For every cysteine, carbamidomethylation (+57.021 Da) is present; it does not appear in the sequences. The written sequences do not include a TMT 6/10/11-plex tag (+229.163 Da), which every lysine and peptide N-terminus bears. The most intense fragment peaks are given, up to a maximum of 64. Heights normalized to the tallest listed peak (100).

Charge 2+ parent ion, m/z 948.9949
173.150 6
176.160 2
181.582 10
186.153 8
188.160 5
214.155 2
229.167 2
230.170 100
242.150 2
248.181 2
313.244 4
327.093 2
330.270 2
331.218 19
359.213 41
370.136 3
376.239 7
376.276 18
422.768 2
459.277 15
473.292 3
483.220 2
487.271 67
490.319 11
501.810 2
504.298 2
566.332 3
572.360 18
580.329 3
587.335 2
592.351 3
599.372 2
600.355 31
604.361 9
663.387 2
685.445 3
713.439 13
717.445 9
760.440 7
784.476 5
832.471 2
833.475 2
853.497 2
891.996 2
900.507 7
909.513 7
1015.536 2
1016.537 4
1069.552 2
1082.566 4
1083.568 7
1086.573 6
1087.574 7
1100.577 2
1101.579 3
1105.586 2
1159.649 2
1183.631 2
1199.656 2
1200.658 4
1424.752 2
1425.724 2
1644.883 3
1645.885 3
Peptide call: EQIIAS(ph)NDLNNK
Chance of being right: 0.99
Other possibilities: none in contention
Chemical formula: C72[13C]8H136N19[15N]2O29P | Monoisotopic mass: 1895.9760 Da | Error: -0.4 ppm | Intensity explained: 74% | Bonds covered: 10 of 11 | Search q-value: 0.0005 | Protein match: Coatomer subunit gamma (PF3D7_1145100, Q8IHR6) | Order not fixed by the main ion series: S6-N7
Labelled peaks: internal QI-CO 214.155 | intact tag 230.170 | internal QI 242.150 | a1 331.218 | b1 359.213 | y1 376.276 | a2 459.277 | y2-NH3 473.292 | b2 487.271 | y2 490.319 | a3 572.360 | y3-NH3 587.335 | b3 600.355 | y3 604.361 | a4 685.445 | b4 713.439 | y4 717.445 | b5 784.476 | y5 832.471 | b6-H3PO4 853.497 | y7-H3PO4 1015.536 | b8-H3PO4 1082.566 | y8-H3PO4 1086.573 | y8-H3PO4 iso1 1087.574 | y9-H3PO4 1199.656

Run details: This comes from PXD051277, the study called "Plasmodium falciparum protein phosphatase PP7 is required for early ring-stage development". Sample: Plasmodium falciparum 3D7. Digestion of the proteins employed trypsin. The peptide ions were fragmented by HCD; the mass spectrometer was Orbitrap Eclipse.